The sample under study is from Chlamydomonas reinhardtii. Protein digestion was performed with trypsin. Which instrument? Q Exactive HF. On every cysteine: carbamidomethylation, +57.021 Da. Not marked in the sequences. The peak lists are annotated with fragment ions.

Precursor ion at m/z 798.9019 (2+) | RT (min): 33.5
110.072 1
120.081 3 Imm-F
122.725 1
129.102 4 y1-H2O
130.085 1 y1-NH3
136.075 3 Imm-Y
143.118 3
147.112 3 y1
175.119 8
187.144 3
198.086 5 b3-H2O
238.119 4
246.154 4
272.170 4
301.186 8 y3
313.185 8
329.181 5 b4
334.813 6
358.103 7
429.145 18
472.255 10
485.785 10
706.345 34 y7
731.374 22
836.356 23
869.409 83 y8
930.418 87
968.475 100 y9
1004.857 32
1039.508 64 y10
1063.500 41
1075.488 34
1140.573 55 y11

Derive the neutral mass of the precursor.
1595.789 Da. Working: subtract the proton mass 1.00728 from the m/z, then multiply by 2.

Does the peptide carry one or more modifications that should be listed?
None.

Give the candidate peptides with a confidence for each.
ASGIQTAVYGNFSGPK
Posterior probability: 99%

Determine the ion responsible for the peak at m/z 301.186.
m/z 301.186 = y3; the last 3 residues (GPK), charge 1+.

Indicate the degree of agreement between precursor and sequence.
The error is -3.2 ppm relative to the theoretical m/z of 798.9045.